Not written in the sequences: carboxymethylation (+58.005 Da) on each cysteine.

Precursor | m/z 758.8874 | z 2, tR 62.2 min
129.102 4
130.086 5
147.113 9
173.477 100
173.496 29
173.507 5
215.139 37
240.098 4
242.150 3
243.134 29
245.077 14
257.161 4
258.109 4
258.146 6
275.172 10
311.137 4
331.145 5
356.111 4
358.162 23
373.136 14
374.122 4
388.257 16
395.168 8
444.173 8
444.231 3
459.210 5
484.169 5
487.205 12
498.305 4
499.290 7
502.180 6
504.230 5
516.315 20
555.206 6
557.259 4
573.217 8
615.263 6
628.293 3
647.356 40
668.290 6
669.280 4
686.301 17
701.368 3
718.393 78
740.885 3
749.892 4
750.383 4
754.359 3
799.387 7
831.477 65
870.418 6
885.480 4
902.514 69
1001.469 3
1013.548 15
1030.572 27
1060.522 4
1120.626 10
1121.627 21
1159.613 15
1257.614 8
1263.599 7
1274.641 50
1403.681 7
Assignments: 129.10 -> y1-H2O, 130.09 -> y1-NH3, 147.11 -> y1, 215.14 -> a2, 240.10 -> internal EQ-H2O, 242.15 -> internal QL, 243.13 -> b2, 245.08 -> internal ED, 257.16 -> y2-H2O, 258.11 -> internal EQ, 258.15 -> y2-NH3, 275.17 -> y2, 331.15 -> internal AMQ, 356.11 -> internal EDE-H2O, 358.16 -> b3, 373.14 -> internal DEQ, 374.12 -> internal EDE, 388.26 -> y3, 444.17 -> internal DEQA, 444.23 -> internal LAMQ, 459.21 -> a4, 487.21 -> b4, 498.31 -> y4-H2O, 499.29 -> y4-NH3, 502.18 -> internal EDEQ, 516.32 -> y4, 615.26 -> b5, 647.36 -> y5, 668.29 -> b6-H2O, 669.28 -> b6-NH3, 686.30 -> b6, 701.37 -> y6-NH3, 718.39 -> y6, 750.38 -> precursor-NH3^2, 799.39 -> b7, 831.48 -> y7, 870.42 -> b8, 885.48 -> y8-NH3, 902.51 -> y8, 1001.47 -> b9, 1013.55 -> y9-NH3, 1030.57 -> y9, 1159.61 -> y10, 1257.61 -> y11-NH3, 1274.64 -> y11, 1403.68 -> y12
Suggested sequence: IEDEQALAMQLQK
ID confidence: confident, 99%
Elemental formula: C64H109N17O23S

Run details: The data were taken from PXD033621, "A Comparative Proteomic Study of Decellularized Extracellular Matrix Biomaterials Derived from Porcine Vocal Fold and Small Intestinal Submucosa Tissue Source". Species sampled: Sus scrofa. Experimental condition: material: vocal fold; treatment: decellularized. Protease used: trypsin. Spectra were acquired on Orbitrap Fusion.